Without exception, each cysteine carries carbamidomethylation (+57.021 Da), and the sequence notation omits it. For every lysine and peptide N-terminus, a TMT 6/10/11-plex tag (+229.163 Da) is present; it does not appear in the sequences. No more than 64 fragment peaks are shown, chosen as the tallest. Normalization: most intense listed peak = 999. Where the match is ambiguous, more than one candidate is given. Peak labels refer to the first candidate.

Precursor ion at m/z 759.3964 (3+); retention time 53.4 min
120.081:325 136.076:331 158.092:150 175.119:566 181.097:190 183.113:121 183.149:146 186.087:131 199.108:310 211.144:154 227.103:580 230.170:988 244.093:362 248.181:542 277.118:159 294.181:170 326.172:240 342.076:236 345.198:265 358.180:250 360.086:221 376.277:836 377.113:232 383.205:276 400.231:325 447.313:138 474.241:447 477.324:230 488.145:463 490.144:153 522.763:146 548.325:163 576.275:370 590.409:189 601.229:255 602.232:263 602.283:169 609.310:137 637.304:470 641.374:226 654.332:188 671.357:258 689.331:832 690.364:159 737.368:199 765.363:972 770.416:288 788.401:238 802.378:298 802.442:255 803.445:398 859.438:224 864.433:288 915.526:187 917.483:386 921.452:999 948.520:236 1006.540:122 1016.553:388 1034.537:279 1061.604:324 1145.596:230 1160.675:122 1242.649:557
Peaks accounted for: y1 175.119 | y3 400.231 | y5 641.374 | y6 770.416 | y7 917.483 | y8 1016.553 | y9 1145.596 | y10 1242.649 | b1 345.198 | b2 474.241 | b3 637.304 | b4 765.363 | b5 864.433 | b6 921.452 | b7 1034.537 | y1-17 158.092 | y3-17 383.205 | a3 609.310 | a4 737.368 | a7 1006.540 | internal PEV 326.172 | internal PEVFE 602.283 | Imm-F 120.081 | Imm-Y 136.076 | intact tag 230.170
Matches:
#1 DEYQVGLPEVFEIQPQR | very high
Modified residues: only the fixed ones; Elemental formula: C100[13C]4H159N24[15N]O32; Bonds covered: 14 of 16; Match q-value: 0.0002; Protein match: Microtubule-actin crosslinking factor 1 (Macf1, M9MMM9); Residues: 2033-2049; Observed mass: 2275.167 Da

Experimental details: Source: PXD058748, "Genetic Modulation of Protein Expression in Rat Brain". Biological source: Rattus norvegicus. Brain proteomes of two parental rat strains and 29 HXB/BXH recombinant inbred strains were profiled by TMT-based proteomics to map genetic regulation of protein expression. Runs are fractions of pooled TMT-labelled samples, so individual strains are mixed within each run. Sample details: material: whole brain. Proteolytic enzyme: trypsin. Acquisition: HCD on Orbitrap Fusion.